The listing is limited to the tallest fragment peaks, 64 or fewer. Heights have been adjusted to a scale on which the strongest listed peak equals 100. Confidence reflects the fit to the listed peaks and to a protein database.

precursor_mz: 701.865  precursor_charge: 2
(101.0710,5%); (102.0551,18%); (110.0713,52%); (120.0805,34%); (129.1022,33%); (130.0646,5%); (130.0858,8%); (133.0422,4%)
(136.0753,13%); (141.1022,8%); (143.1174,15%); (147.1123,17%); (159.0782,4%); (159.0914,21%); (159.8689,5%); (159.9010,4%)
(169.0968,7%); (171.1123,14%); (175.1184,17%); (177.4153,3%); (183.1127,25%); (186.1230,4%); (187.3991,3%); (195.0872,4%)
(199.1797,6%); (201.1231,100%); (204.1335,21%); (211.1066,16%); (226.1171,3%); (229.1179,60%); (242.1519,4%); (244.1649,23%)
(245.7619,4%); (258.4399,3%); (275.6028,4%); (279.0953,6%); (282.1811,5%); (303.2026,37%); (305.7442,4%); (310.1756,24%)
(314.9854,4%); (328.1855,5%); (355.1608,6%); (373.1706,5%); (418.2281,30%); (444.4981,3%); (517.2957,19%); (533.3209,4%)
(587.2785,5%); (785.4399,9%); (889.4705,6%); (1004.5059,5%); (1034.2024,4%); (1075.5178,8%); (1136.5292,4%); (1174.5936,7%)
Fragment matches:
147.1123 y1 +K
418.2281 y3 +D(cam)V
517.2957 y4 +V
889.4705 y7 +SVW
1004.5059 y8 +D
229.1179 b2 +EV
328.1855 b3 +V
129.1022 y1-H2O
130.0858 y1-NH3
211.1066 b2-H2O
310.1756 b3-H2O
102.0551 a1
201.1231 a2
143.1174 VA-CO internal
171.1123 VA internal
373.1706 VADS internal
159.0914 imm W
Possible sequences:
1. EVVADSVWVD(cam)VK 0.20
2. EVVADSVWVDVK(cam) 0.15
The site of the modification is ambiguous.
Observed mass: 1401.715 Da

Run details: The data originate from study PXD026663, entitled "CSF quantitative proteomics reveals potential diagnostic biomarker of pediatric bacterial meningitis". The analysed material came from Homo sapiens. Experimental condition: material: cerebrospinal fluid. Enzyme: trypsin. The mass spectrometer was Q Exactive. Fragments with a clear isotope pattern were recalculated as singly charged ions.